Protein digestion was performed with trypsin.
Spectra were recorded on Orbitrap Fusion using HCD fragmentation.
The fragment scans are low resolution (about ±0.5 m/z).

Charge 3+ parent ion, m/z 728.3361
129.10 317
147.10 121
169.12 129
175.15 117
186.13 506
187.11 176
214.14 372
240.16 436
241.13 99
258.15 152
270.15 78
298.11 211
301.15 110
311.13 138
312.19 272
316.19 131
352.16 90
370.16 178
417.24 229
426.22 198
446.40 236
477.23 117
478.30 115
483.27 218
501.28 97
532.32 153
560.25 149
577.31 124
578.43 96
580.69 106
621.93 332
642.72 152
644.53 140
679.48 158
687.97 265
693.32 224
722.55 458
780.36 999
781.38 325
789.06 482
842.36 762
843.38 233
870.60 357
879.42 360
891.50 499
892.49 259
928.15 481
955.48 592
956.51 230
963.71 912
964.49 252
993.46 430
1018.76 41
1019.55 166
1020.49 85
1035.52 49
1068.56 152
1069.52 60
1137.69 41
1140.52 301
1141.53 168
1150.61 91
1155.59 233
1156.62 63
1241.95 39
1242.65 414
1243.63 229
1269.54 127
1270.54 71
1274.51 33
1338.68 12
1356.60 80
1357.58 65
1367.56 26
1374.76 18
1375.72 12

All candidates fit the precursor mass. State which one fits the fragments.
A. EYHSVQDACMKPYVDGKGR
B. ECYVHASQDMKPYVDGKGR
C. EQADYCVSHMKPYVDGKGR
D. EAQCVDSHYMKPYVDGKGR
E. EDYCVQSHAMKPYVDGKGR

It is C, EQADYCVSHMKPYVDGKGR. b and y ions matched: 8 for A, 9 for B, 16 for C, 10 for D and 9 for E.

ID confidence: 99%
Identified fragments: 175.15 is y1, 214.14 is y2-H2O, 240.16 is b2-H2O, 258.15 is b2, 301.15 is a3, 311.13 is b3-H2O, 312.19 is b3-NH3, 316.19 is y6^2, 417.24 is y4, 426.22 is b4-H2O, 446.40 is y8^2, 501.28 is y9-H2O^2, 532.32 is y5, 580.69 is y15^3, 642.72 is y17^3, 644.53 is y11^2, 687.97 is y12^2, 722.55 is prec-H2O^3, 789.06 is y14^2, 870.60 is y15^2, 891.50 is y8, 892.49 is y8 13C, 928.15 is y16^2, 963.71 is y17^2, 1018.76 is y18-H2O^2, 1019.55 is y9, 1020.49 is y9 13C, 1150.61 is y10, 1274.51 is b11-H2O, 1356.60 is y12-H2O, 1357.58 is y12-H2O 13C, 1374.76 is y12, 1375.72 is y12 13C